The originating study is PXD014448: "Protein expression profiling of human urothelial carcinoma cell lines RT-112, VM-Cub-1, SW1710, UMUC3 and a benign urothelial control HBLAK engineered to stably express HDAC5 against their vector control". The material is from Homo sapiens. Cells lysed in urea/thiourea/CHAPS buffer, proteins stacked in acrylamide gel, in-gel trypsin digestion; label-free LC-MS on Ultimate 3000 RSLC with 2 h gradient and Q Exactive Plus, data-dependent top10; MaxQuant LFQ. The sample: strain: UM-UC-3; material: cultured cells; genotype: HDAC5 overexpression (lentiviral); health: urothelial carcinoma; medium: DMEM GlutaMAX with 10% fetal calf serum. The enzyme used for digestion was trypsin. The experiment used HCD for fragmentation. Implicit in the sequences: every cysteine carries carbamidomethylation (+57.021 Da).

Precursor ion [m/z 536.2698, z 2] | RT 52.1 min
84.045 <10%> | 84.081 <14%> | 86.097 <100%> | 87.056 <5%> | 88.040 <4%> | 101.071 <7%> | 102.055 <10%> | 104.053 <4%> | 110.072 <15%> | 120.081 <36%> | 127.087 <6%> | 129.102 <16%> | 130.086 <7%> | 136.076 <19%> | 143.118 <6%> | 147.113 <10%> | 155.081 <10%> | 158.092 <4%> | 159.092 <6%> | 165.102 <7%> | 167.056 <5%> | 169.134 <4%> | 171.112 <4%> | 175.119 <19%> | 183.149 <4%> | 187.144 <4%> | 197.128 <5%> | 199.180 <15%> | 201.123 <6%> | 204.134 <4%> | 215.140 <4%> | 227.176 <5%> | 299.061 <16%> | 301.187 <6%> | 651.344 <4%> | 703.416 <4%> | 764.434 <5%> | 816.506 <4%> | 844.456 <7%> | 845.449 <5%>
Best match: FCLYLAER (confidence 0.90)
Modified residues: only the fixed ones | Elemental formula: C49H74N12O13S | Calculated monoisotopic mass: 1070.5219 Da | Matched intensity: 48% | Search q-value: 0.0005 | Source protein: Kinetochore-associated protein 1 (KNTC1, P50748) | Location: 1710-1717 | Organism: Homo sapiens | Measured neutral mass: 1070.525 Da | Order not shown by the fragments: F1-C2, Y4-E7
Peak annotations: y1 = 175.12, y5 = 651.34, y6 = 764.43, y1-NH3 = 158.09, E-H2O immonium = 84.05, L/I immonium = 86.10, E immonium = 102.06, F immonium = 120.08, Y immonium = 136.08